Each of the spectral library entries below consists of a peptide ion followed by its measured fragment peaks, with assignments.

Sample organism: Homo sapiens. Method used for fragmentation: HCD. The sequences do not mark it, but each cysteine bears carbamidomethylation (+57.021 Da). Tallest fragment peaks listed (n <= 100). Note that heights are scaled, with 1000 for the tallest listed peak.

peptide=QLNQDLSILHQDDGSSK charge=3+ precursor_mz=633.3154
110.073, 158 immonium H / 120.082, 38 / 129.067, 79 / 129.103, 136 y_1-H2O / 130.087, 74 y_1-NH3
132.078, 66 / 141.067, 55 / 147.114, 139 y_1 / 169.135, 43 / 196.146, 138
197.130, 532 / 199.183, 81 / 201.125, 70 int LS / 214.157, 426 a_2 / 216.100, 45 int QD-CO
216.137, 48 y_2-H2O / 224.141, 130 b_2-H2O / 225.125, 175 b_2-NH3 / 226.083, 88 / 234.147, 108 y_2
242.152, 194 b_2 / 243.111, 116 int NQ / 244.095, 54 int QD / 244.168, 42 / 251.153, 51 int LH
294.148, 46 / 338.185, 62 b_3-H2O / 339.169, 237 b_3-NH3 / 341.112, 91 / 356.197, 120 b_3
358.139, 123 int NQD / 378.201, 260 y_4 / 389.222, 53 / 393.253, 66 / 411.229, 37
437.192, 416 y_8²⁺ / 467.229, 60 b_4-NH3 / 471.226, 42 int LNQD / 493.229, 168 y_5 / 493.734, 237 y_9²⁺
496.185, 47 int HQDD / 508.919, 36 / 536.252, 36 / 540.254, 41 / 541.258, 258
541.591, 309 / 548.206, 44 / 550.279, 146 y_10²⁺ / 565.228, 103 / 572.817, 51 b_10-H2O²⁺
581.271, 128 b_5-H2O / 582.259, 106 b_5-NH3 / 593.793, 495 y_11²⁺ / 608.255, 191 y_6 / 615.967, 40
616.387, 119 / 617.374, 187 / 621.317, 48 / 621.641, 132 / 621.974, 189
624.368, 79 / 627.315, 1000 parent-H2O³⁺ / 650.336, 377 y_12²⁺ / 694.357, 118 b_6-H2O / 698.842, 41 y_13-H2O²⁺
699.345, 47 y_13-H2O²⁺ isotope / 707.849, 398 y_13²⁺ / 718.302, 88 y_7-H2O / 719.285, 124 y_7-NH3 / 720.305, 38
736.316, 357 y_7 / 751.876, 68 b_13-H2O²⁺ / 754.366, 38 / 754.861, 49 / 762.873, 60 y_14-H2O²⁺
763.369, 351 y_14-NH3²⁺ / 771.878, 127 y_14²⁺ / 772.766, 49 / 777.383, 40 / 781.387, 142 b_7-H2O
811.386, 54 / 811.883, 101 / 819.897, 42 y_15-H2O²⁺ / 820.395, 95 y_15-NH3²⁺ / 825.868, 85
828.903, 400 y_15²⁺ / 834.389, 36 / 855.372, 50 y_8-H2O / 867.908, 44 b_16-NH3²⁺ / 873.376, 550 y_8
876.458, 68 / 885.449, 55 y_16²⁺ / 894.479, 138 b_8-H2O / 922.481, 39 / 986.464, 258 y_9
1007.559, 121 b_9-H2O / 1099.551, 69 y_10 / 1186.578, 121 y_11 / 1299.672, 45 y_12 / 1414.704, 45 y_13
How sure: very high, 99%

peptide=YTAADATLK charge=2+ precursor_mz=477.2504
70.066, 87 / 72.081, 223 / 74.061, 63 immonium T / 84.045, 32 / 84.081, 32 immonium K-NH3
86.097, 236 immonium L/I / 87.056, 18 / 88.040, 24 immonium D / 101.071, 18 / 102.055, 33
110.071, 65 / 119.049, 19 / 120.081, 31 / 129.102, 76 y_1-H2O / 130.086, 41 y_1-NH3
136.076, 1000 immonium Y / 143.081, 26 int AA / 143.118, 19 / 145.097, 45 int TA-CO / 147.044, 19
147.113, 81 y_1 / 155.081, 18 int TA-H2O / 158.092, 41 / 159.076, 24 / 173.092, 46 int TA
175.087, 20 / 175.119, 48 / 181.097, 18 / 185.165, 87 / 186.087, 20
192.102, 386 / 202.086, 46 / 209.093, 15 / 213.159, 22 / 219.112, 19
230.082, 17 / 235.083, 29 / 237.123, 428 a_2 / 244.165, 23 / 247.108, 130 b_2-H2O
252.109, 52 / 258.109, 30 int AAD / 260.196, 71 y_2 / 265.118, 138 b_2 / 269.126, 21
270.108, 21 / 288.202, 42 / 299.172, 18 / 312.178, 10 / 318.144, 40 b_3-H2O
329.145, 22 int AADA / 341.146, 34 / 359.157, 28 int TAAD / 361.245, 61 y_3 / 409.214, 20
412.183, 55 / 414.210, 28 / 414.270, 16 y_4-H2O / 430.192, 42 / 432.281, 82 y_4
442.242, 17 / 454.230, 24 / 468.248, 23 parent-H2O²⁺ / 497.246, 26 / 499.762, 35
525.269, 35 / 547.307, 57 y_5 / 556.788, 33 / 597.334, 41 / 618.345, 124 y_6
668.371, 24 / 671.367, 20 y_7-H2O / 689.382, 430 y_7 / 711.400, 17 / 714.391, 42
731.394, 15 / 769.418, 22 / 790.430, 189 y_8 / 800.416, 18 / 861.452, 53
How sure: very high, 99%